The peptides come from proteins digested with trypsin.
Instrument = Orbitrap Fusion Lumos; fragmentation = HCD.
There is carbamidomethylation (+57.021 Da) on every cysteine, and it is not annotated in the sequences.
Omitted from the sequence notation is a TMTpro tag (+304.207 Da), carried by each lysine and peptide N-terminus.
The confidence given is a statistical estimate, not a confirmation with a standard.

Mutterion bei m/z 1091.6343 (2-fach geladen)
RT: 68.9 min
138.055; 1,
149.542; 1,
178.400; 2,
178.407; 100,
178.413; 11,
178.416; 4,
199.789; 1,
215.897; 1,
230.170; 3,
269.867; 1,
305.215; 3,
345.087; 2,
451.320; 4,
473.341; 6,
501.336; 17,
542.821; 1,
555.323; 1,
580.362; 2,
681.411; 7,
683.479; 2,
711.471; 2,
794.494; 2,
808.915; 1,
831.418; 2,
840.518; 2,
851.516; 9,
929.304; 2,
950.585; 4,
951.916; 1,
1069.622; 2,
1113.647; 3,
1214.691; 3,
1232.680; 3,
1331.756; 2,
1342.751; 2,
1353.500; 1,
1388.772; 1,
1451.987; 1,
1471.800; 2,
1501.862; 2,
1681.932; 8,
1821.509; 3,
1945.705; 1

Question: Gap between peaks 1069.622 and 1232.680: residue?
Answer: The spacing comes out at 163.058. That corresponds to tyrosine (Y), residue mass 163.063.

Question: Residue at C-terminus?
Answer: Lysine, i.e. K.

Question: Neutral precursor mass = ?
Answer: 2181.254 Da [(m/z − 1.00728) × 2].

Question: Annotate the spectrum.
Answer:
451.320: y1 +K
580.362: y2 +E
681.411: y3 +T
794.494: y4 +I
851.516: y5 +G
950.585: y6 +V
1113.647: y7 +Y
1214.691: y8 +T
1342.751: y9 +Q
1471.800: y10 +E
1681.932: y12 +PL
501.336: b2 +PV
711.471: b4 +PL
840.518: b5 +E
1069.622: b7 +QT
1232.680: b8 +Y
1331.756: b9 +V
1388.772: b10 +G
1501.862: b11 +I
473.341: a2
683.479: a4
305.215: tag ion

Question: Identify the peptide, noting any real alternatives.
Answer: PVPLEQTYVGITEK
Match probability: 0.99